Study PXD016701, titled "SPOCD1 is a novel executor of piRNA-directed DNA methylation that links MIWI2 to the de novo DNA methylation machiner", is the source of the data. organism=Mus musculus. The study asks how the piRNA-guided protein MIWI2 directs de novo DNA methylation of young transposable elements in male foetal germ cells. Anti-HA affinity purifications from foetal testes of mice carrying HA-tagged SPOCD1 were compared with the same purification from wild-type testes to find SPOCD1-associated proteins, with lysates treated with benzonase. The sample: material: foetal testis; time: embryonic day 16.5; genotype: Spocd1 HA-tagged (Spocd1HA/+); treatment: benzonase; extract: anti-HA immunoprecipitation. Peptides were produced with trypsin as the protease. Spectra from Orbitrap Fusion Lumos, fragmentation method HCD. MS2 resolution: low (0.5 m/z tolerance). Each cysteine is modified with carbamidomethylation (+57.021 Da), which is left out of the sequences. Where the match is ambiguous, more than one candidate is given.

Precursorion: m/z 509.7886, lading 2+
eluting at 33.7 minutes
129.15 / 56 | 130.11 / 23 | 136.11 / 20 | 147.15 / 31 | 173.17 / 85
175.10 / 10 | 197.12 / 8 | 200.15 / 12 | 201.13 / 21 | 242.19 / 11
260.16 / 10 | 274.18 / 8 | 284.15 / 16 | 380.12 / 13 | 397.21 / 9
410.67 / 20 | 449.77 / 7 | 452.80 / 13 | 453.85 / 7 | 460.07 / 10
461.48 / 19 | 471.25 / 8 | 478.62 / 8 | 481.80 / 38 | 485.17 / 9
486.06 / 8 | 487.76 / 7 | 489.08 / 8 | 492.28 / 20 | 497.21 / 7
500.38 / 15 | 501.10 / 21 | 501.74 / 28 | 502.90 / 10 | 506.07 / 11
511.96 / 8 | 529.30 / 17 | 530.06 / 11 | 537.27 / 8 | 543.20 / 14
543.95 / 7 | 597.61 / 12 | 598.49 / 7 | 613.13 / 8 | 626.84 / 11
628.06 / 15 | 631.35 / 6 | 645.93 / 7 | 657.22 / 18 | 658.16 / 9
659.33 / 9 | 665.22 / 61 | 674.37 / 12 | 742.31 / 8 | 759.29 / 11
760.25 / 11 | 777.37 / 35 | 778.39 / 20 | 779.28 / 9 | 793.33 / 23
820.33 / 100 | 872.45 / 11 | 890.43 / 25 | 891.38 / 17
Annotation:
- y1, 147.15
- y2, 260.16
- y6, 777.37
- y7, 890.43
- b2, 242.19
- b6, 759.29
- b7, 872.45
- y1-H2O, 129.15
- y4-H2O, 471.25
- b6-NH3, 742.31
- precursor-H2O²⁺, 501.10
- y6 13C, 778.39
- y7 13C, 891.38
Possible peptides:
1. KLCQQTIK (confident)
Chemical formula: C43H79N13O13S
Monoisotopic mass: 1017.5641 Da
Error: -1.4 ppm
Share of listed intensity explained: 24%
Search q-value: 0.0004
Protein match: RCC1 and BTB domain-containing protein 2 (Rcbtb2, Q99LJ7)
Precursor neutral mass: 1017.563 Da